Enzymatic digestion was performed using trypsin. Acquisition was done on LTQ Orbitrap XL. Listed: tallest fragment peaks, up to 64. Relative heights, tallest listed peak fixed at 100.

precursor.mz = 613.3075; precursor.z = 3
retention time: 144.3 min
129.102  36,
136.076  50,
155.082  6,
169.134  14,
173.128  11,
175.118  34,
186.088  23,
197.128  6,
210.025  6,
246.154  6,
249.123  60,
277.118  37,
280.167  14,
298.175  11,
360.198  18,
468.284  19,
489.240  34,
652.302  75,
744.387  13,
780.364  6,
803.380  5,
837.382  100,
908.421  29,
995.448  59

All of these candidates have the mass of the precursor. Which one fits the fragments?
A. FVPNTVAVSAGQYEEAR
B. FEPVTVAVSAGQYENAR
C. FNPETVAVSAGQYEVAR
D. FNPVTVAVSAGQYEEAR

Candidate B, FEPVTVAVSAGQYENAR.

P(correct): 99%
Matched peaks:
m/z 136.08: immonium Y
m/z 169.13: internal-PV-CO
m/z 175.12: y1
m/z 186.09: internal-GQ
m/z 197.13: internal-PV
m/z 246.15: y2
m/z 249.12: a2
m/z 277.12: b2
m/z 280.17: internal-PVT-H2O
m/z 298.18: internal-PVT
m/z 360.20: y3
m/z 489.24: y4
m/z 652.30: y5
m/z 744.39: b7
m/z 780.36: y6
m/z 837.38: y7
m/z 908.42: y8
m/z 995.45: y9